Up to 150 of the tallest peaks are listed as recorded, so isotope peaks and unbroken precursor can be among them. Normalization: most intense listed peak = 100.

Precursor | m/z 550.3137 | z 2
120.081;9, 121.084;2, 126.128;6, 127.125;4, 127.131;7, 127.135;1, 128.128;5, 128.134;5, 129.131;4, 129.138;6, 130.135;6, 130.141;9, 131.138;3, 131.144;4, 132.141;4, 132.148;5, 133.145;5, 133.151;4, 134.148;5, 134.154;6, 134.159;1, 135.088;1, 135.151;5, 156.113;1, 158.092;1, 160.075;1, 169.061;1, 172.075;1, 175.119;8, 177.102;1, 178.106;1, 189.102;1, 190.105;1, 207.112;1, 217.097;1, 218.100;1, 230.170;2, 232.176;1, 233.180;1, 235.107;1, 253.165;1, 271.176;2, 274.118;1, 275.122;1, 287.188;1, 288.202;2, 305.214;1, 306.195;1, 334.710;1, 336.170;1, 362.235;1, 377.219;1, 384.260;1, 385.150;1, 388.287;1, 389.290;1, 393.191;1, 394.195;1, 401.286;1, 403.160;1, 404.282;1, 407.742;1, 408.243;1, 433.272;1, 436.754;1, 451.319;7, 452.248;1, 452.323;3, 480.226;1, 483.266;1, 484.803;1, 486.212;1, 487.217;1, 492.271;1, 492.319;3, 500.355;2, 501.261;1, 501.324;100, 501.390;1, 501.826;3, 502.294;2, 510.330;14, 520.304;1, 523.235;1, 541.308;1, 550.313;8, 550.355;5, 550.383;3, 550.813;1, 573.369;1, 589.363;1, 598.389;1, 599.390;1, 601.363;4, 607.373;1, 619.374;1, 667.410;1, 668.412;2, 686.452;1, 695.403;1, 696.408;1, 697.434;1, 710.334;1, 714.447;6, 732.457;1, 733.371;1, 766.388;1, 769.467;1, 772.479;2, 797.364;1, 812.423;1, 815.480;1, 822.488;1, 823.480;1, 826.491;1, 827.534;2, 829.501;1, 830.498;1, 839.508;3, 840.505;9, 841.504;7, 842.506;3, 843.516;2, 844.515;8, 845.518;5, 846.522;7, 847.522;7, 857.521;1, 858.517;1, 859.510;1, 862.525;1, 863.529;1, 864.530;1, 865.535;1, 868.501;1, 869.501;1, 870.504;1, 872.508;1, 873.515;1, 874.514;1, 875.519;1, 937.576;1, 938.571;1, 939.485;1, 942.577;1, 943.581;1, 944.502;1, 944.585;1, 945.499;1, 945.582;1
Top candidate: [TMTpro]-GAS[Phospho]VIIR
Certainty: 0.35
Next best: [TMTpro]-GAS[Phospho]VILR, probability 0.30; [TMTpro]-GAS[Phospho]VLLR, probability 0.30
Peak labels for the leading candidate:
  126.13 tag reporter
  127.13 tag reporter
  127.13 tag reporter
  127.14 tag reporter
  128.13 tag reporter
  128.13 tag reporter
  129.13 tag reporter
  129.14 tag reporter
  130.14 tag reporter
  130.14 tag reporter
  131.14 tag reporter
  131.14 tag reporter
  132.14 tag reporter
  132.15 tag reporter
  133.15 tag reporter
  133.15 tag reporter
  134.15 tag reporter
  134.15 tag reporter
  134.16 tag reporter
  135.15 tag reporter
  158.09 y1-NH3
  175.12 y1
  271.18 y2-NH3
  288.20 y2
  305.21 cleaved tag
  362.24 b1
  384.26 y3-NH3
  401.29 y3
  433.27 b2
  500.36 y4
  501.32 precursor-H3PO4^2+
  501.83 precursor-H3PO4^2+ isotope
  502.29 b3-H3PO4
  541.31 precursor-H2O^2+
  550.31 precursor^2+
  550.81 precursor^2+ isotope
  601.36 b4-H3PO4
  714.45 b5-H3PO4
  812.42 b5
  827.53 b6-H3PO4

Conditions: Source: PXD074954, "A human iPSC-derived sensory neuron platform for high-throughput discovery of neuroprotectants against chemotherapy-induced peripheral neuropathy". The sample is from Homo sapiens. Conditions of this sample: run type: fraction series; extract: Fe-NTA phosphopeptide enrichment; fraction: 6. Cleaved with trypsin. Instrument used: Orbitrap Ascend. Fragmentation used: HCD.